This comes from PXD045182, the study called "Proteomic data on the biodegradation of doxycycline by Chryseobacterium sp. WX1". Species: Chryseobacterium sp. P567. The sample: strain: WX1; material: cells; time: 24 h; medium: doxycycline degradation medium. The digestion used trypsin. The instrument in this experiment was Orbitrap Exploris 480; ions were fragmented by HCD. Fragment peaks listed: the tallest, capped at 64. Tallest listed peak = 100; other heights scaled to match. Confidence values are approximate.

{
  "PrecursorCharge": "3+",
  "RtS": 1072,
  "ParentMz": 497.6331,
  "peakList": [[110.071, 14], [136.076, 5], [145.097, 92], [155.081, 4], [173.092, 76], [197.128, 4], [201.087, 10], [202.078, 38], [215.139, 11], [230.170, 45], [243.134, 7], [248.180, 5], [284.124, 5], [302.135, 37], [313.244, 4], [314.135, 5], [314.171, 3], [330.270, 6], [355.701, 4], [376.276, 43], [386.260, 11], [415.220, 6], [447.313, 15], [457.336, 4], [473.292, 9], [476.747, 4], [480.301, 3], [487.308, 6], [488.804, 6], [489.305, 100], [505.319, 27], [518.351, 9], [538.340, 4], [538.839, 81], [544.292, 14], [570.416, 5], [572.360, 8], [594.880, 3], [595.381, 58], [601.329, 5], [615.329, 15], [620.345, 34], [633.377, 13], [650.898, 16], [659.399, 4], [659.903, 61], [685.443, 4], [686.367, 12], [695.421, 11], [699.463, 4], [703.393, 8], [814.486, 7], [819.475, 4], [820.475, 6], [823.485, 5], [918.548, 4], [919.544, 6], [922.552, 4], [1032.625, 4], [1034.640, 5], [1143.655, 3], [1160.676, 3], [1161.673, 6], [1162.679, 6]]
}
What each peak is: 376.276 -> y1; 505.319 -> y2; 620.345 -> y3; 489.305 -> y4++; 538.839 -> y5++; 595.381 -> y6++; 659.903 -> y7++; 695.421 -> y8++; 173.092 -> b2; 302.135 -> b3; 415.220 -> b4; 487.308 -> y2-H2O; 480.301 -> y4-H2O++; 650.898 -> y7-H2O++; 155.081 -> b2-H2O; 284.124 -> b3-H2O; 145.097 -> a2; 201.087 -> AE internal; 215.139 -> EL-CO internal; 243.134 -> EL internal; 314.171 -> AEL internal; 457.336 -> VK(tmt) internal; 473.292 -> K(tmt)D internal; 570.416 -> LVK(tmt) internal; 572.360 -> VK(tmt)D internal; 685.443 -> LVK(tmt)D internal; 699.463 -> ELVK(tmt) internal; 230.170 -> whole tag
Candidates:
1. TAELVK(tmt)DEK(tmt) (99%)
PTMs: a TMT 6/10/11-plex tag on K6 and a TMT 6/10/11-plex tag on K9
Elemental formula: C60[13C]8H117N13[15N]2O21
Theoretical neutral mass: 1489.8758 Da
Intensity explained: 74%
Bond coverage: 8 of 8
Residues the ladder does not order: none